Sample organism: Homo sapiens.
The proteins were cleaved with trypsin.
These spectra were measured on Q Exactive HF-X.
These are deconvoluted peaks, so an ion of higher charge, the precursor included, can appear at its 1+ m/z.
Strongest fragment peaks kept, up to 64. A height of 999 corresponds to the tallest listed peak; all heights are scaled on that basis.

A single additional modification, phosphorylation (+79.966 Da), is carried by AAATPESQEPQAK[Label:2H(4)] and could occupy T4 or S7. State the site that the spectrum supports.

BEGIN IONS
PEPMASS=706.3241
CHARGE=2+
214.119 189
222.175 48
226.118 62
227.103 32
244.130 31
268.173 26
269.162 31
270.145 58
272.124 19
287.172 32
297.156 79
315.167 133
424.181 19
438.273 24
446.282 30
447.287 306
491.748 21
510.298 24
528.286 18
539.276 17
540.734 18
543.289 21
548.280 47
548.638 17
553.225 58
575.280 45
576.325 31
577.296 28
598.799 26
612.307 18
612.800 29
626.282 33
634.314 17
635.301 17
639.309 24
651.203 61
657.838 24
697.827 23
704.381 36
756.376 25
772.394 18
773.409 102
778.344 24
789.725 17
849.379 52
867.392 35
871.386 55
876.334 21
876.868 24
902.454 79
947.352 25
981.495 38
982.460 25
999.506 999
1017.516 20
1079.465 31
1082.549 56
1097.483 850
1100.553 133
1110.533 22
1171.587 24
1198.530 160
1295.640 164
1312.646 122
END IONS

Evidence: b(4) at 315.167, y(7) at 871.386 and y(9) at 1097.483. Fits S7. Does not fit T4. AAATPES[Phospho]QEPQAK[Label:2H(4)], with S7 as the site.

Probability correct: 99%
Identified fragments: {"b(3)": 214.12, "y(2)": 222.18, "int(PQ)": 226.12, "int(PE)": 227.10, "int(AAT)": 244.13, "int(ATP)": 270.15, "a(4)": 287.17, "b(4)-H2O": 297.16, "b(4)": 315.17, "y(4)": 447.29, "y(9)-NH3 2+": 540.73, "y(5)": 576.33, "y(11)-H2O 2+": 626.28, "int(PES[Phospho]QE)": 651.20, "y(7)-H3PO4": 773.41, "b(9)-H3PO4": 867.39, "y(7)": 871.39, "y(8)-H3PO4": 902.45, "b(9)-H2O": 947.35, "y(9)-H3PO4": 999.51, "y(9)-H2O": 1079.47, "y(9)": 1097.48, "y(10)-H3PO4": 1100.55, "y(11)-H3PO4": 1171.59, "y(10)": 1198.53}